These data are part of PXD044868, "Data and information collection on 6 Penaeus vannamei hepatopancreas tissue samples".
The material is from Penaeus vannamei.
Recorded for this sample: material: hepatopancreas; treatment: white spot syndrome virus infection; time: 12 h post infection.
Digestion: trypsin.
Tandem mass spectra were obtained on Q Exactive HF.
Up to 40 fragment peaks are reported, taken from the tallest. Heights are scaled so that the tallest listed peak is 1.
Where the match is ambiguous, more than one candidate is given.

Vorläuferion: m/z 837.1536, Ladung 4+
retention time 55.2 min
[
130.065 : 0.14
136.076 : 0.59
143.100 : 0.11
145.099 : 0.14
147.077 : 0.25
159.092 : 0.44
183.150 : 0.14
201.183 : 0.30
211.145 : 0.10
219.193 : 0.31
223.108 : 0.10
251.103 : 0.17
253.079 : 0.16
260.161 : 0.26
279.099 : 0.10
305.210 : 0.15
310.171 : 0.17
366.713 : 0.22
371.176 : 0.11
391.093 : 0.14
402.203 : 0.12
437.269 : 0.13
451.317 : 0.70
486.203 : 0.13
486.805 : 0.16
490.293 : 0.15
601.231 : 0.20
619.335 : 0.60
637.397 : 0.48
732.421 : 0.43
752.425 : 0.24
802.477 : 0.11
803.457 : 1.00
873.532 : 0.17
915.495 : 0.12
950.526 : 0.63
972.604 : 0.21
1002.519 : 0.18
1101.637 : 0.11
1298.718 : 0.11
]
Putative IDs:
1. (itraq8)-GQELAFPLC(cam)DDWTVDYESYDWK(itraq8) - very likely
Modified residues: an iTRAQ 8-plex tag on the N-terminus, carbamidomethylation on C9 and an iTRAQ 8-plex tag on K22 | Elemental formula: C139[13C]14H217N33[15N]2O47S | Mass error: +1.7 ppm | Explained intensity: 68% | Backbone bonds with an ion: 10 of 21 | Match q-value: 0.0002 | Protein match: Elongation factor 1-gamma (C7M84_022687, A0A3R7NDA8) | Residues: 366-387 | Stretches of unproven order: G1-Q2, P7-E17
What each peak is: 136.076: immonium Y, 159.092: immonium W, 183.150: internal PL-CO, 211.145: internal PL, 223.108: internal SY-CO, 251.103: internal SY, 279.099: internal DY, 305.210: tag ion, 371.176: internal PLC(cam), 391.093: internal C(cam)DD, 451.317: y1, 486.203: internal PLC(cam)D, 490.293: b2, 601.231: internal PLC(cam)DD, 619.335: b3, 637.397: y2, 732.421: b4, 752.425: y3, 803.457: b5, 915.495: y4, 950.526: b6, 1002.519: y5